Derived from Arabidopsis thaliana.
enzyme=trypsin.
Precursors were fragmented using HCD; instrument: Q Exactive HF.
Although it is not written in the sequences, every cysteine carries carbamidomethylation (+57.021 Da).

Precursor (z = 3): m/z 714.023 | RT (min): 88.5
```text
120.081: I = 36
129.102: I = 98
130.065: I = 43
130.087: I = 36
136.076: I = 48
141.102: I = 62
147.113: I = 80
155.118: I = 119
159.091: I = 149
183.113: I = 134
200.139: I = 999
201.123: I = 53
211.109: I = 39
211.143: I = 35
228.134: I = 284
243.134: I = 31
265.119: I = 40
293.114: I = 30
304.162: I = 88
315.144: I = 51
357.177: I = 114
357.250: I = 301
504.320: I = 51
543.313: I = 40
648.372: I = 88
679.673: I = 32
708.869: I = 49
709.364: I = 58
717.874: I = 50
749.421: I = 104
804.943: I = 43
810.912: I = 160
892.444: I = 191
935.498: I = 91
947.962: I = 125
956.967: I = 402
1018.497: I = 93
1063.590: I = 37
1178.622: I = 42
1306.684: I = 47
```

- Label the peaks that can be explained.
  147.113 y1 | 357.250 y3 | 504.320 y4 | 648.372 y6 | 749.421 y7 | 935.498 y8 | 1063.590 y9 | 1178.622 y10 | 1306.684 y11 | 717.874 y12++ | 810.912 y13++ | 892.444 y14++ | 956.967 y15++ | 228.134 b2 | 357.177 b3 | 129.102 y1-H2O | 130.087 y1-NH3 | 708.869 y12-H2O++ | 709.364 y12-NH3++ | 947.962 y15-H2O++ | 211.109 b2-NH3 | 200.139 a2 | 211.143 internal-PL | 243.134 internal-IE | 265.119 internal-EY-CO | 293.114 internal-EY | 315.144 internal-WQ | 120.081 imm. F | 136.076 imm. Y | 159.091 imm. W

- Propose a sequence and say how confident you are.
  NIEYWQQDKWTGSFPLK (firm, 99%)

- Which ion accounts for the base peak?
  The m/z 200.139 peak is a2, meaning the first 2 residues (NI), charge 1+, minus CO.

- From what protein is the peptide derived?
  YTH domain-containing protein ECT4 (ECT4, A0A1P8AS03), residues 489 to 505.

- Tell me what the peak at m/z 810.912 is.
  mz=810.912; ion=y13++; description=the last 13 residues (WQQDKWTGSFPLK), charge 2+